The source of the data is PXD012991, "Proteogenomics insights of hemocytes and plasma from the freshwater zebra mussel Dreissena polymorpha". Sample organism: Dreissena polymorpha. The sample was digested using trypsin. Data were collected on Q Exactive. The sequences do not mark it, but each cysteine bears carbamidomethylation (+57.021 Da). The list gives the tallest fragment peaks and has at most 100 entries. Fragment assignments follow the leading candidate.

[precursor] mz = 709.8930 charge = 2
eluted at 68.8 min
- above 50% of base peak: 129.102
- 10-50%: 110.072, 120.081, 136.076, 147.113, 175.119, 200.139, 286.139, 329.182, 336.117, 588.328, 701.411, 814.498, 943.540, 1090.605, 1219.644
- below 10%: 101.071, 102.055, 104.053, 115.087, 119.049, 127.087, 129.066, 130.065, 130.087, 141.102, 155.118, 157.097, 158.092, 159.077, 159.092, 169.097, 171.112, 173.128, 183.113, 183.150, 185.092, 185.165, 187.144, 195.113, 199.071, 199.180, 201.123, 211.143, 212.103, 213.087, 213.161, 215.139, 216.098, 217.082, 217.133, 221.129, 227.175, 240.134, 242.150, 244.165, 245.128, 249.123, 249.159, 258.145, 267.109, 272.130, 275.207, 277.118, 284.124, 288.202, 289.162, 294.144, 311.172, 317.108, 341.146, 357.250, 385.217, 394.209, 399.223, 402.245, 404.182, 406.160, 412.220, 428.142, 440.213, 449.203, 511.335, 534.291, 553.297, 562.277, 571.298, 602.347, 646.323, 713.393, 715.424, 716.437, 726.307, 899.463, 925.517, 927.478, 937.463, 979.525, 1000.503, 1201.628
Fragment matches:
y1: 175.12
y2: 289.16
y3: 402.25
y4: 588.33
y5: 701.41
y6: 814.50
y7: 943.54
y8: 1090.61
y9: 1219.64
b2: 200.14
b3: 329.18
y1-NH3: 158.09
y3-NH3: 385.22
y4-NH3: 571.30
y7-H2O: 925.52
y9-H2O: 1201.63
b2-NH3: 183.11
b3-H2O: 311.17
b5-H2O^2: 294.14
b8-NH3: 1000.50
int(EFE): 406.16
Imm-E: 102.06
Imm-F: 120.08
Imm-W: 159.09
Peptide: AKEFEIIWLNR (confident, 99%)
Modifications: none
Formula: C67H103N17O17
Monoisotopic mass: 1417.7718 Da
Mass error: -0.2 ppm
Bond coverage: 9 of 10
Protein match: Caspase family p20 domain-containing protein (DPMN_035546, A0A9D4M9V7)
Species: Dreissena polymorpha